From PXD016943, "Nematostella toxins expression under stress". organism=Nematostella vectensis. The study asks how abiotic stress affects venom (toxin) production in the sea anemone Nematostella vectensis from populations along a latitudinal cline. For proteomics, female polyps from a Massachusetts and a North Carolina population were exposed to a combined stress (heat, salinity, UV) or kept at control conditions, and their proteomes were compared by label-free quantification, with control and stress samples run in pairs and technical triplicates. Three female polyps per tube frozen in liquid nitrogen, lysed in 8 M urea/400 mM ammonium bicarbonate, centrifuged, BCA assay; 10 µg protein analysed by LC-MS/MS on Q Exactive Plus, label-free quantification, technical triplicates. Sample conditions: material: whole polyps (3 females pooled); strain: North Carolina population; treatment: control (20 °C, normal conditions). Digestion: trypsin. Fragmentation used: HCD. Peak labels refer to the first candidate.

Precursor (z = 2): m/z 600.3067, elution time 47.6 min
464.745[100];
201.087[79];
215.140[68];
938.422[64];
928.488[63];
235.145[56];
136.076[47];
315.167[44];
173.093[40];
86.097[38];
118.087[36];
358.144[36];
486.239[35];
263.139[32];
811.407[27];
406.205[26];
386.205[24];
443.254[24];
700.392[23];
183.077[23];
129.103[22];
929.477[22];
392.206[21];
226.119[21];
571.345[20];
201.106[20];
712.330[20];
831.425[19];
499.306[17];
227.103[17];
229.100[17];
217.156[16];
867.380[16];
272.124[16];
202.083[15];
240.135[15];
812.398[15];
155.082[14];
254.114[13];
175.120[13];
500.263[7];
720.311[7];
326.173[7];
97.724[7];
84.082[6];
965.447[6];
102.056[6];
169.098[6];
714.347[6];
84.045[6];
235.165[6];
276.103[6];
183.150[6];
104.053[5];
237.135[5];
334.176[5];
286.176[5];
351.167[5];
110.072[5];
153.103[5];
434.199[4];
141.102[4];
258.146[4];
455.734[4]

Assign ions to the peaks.
464.745 y8++
201.087 b2
928.488 y8
173.093 a2
118.087 y1
358.144 PME internal
486.239 PMEK internal
443.254 y4
700.392 y6
183.077 b2-H2O
571.345 y5
712.330 PMEKPE internal
831.425 y7
217.156 y2
272.124 b3
240.135 AAP internal
254.114 b3-H2O
500.263 y9++
326.173 PEV internal
84.082 imm K-NH3
965.447 b9-H2O
102.056 a1
84.045 imm E-H2O
104.053 imm M
286.176 y5++
351.167 b4-H2O
455.734 y8-H2O++

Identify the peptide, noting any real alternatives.
EAAPMEKPEVV - confident